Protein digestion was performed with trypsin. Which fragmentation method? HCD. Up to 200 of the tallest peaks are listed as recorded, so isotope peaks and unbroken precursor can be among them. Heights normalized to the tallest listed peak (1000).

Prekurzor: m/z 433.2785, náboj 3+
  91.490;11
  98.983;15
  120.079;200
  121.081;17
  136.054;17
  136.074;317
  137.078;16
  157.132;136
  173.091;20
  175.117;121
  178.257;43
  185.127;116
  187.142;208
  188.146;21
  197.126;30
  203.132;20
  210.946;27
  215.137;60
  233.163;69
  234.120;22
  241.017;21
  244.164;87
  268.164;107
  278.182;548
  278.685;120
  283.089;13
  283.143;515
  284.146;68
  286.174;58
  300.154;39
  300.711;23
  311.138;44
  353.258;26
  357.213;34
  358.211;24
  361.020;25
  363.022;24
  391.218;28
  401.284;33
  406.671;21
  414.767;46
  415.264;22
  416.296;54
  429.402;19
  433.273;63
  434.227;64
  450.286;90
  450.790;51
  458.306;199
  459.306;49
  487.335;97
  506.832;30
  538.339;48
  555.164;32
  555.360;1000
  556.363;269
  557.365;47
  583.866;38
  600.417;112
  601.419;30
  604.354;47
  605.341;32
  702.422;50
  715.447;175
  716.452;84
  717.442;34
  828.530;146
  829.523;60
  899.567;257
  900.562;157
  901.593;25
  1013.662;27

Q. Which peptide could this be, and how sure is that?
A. IATIALDIALKR, 99%

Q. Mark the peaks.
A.
  899.567 y_8
  715.447 y_6
  900.562 y_8 M+1
  828.530 y_7
  157.132 a_2
  175.117 y_1
  185.127 b_2
  600.417 y_5
  268.164 b_3-H2O
  487.335 y_4
  450.286 y_8++
  716.452 y_6 M+1
  433.273 parent+++
  286.174 b_3
  416.296 y_3
  450.790 y_8++ M+1
  414.767 y_7++
  300.154 int(ALD)
  583.866 y_11-H2O++
  357.213 int(ATIA)
  601.419 y_5 M+1
  506.832 y_9++
  300.711 y_5++

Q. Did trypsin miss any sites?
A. Number missed: 1, directly after K11.